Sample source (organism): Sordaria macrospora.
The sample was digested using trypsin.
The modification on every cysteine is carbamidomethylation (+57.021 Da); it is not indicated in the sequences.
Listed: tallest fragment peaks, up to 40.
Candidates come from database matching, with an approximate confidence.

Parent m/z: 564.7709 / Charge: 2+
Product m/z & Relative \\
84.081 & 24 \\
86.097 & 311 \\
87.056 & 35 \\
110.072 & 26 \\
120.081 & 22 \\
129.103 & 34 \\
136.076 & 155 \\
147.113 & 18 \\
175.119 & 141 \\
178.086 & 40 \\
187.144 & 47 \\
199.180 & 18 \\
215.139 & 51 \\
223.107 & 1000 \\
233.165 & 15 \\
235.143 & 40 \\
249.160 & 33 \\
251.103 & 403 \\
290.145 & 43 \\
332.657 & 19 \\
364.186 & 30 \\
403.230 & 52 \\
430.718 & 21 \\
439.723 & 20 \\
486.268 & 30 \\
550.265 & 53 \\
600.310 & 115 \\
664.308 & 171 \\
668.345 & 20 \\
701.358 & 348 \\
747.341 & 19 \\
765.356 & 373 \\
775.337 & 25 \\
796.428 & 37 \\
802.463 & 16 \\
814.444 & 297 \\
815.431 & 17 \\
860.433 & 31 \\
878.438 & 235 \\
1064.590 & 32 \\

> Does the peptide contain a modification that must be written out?
Yes, oxidation on M6.

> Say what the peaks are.
86.10 = immonium L/I, 87.06 = immonium N, 136.08 = immonium Y, 175.12 = y1, 187.14 = internal LT-CO, 215.14 = internal LT, 223.11 = a2, 251.10 = b2, 290.15 = y2, 332.66 = y5²⁺, 364.19 = b3, 403.23 = y3, 430.72 = y7-H2O²⁺, 439.72 = y7²⁺, 486.27 = y4-CH4SO, 550.27 = y4, 600.31 = y5-CH4SO, 664.31 = y5, 701.36 = y6-CH4SO, 747.34 = y6-H2O, 765.36 = y6, 814.44 = y7-CH4SO, 860.43 = y7-H2O, 878.44 = y7

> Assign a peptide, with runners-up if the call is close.
SYLTNM[Oxidation]LDR [almost certain]

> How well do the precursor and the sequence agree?
Calculated m/z 564.7713 implies an error of -0.8 ppm.

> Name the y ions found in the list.
y1, y2, y3, y4, y5, y6 and y7.

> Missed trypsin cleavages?
No missed cleavages.

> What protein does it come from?
NMDA receptor-regulated protein 1 (SMACR_03026, A0A8S8ZTY5), residues 311 to 319.